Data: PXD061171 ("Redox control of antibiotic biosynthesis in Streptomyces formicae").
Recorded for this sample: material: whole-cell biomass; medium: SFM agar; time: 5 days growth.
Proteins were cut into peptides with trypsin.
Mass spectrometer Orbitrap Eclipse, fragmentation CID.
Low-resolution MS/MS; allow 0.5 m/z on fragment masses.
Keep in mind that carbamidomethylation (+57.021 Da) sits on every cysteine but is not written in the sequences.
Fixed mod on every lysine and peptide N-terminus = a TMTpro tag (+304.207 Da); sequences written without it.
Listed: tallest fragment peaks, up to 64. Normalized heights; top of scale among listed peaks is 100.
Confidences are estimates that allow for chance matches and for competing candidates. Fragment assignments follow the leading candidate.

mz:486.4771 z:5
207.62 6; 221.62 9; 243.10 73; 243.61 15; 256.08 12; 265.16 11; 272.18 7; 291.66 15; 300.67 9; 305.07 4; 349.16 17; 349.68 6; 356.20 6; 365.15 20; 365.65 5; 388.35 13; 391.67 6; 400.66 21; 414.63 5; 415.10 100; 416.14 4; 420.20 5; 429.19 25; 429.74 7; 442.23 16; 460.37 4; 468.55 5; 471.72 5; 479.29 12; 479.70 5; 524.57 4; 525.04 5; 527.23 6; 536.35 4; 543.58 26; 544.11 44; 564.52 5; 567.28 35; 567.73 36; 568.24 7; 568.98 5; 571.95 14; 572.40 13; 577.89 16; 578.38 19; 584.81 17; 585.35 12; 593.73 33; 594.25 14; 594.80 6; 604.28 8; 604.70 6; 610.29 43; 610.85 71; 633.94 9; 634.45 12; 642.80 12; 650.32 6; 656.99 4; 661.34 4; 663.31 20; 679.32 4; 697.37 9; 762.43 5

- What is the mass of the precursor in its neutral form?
  2427.349 Da, which is the difference m/z − 1.00728 multiplied by 5.

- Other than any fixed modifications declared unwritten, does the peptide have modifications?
  No reportable modification.

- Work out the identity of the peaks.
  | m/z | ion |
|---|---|
| 272.18 | y2+ |
| 243.10 | y4++ |
| 697.37 | y6+ |
| 349.16 | y6++ |
| 415.10 | y8+++ |
| 544.11 | y12+++ |
| 567.73 | y13+++ |
| 663.31 | y16+++ |
| 442.23 | b1+ |
| 221.62 | b1++ |
| 265.16 | b2++ |
| 365.15 | b4++ |
| 400.66 | b5++ |
| 429.19 | b6++ |
| 536.35 | b8++ |
| 593.73 | b9++ |
| 650.32 | b10++ |
| 584.81 | b9-H2O++ |
| 300.67 | b3++ or y5++ |

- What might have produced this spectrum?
  HSAEAGLTDLKPDGRPR (confident)

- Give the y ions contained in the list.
  y2, y4, y6, y8, y12, y13 and y16.

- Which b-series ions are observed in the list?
  b1, b2, b4, b5, b6, b8, b9 and b10.

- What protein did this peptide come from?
  Regulator of the mannose operon, ManO (KY5_3191c, A0A291Q942), residues 38 to 54.

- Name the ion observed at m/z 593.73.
  Peak m/z 593.73 -> b9++: the first 9 residues (HSAEAGLTD), charge 2+.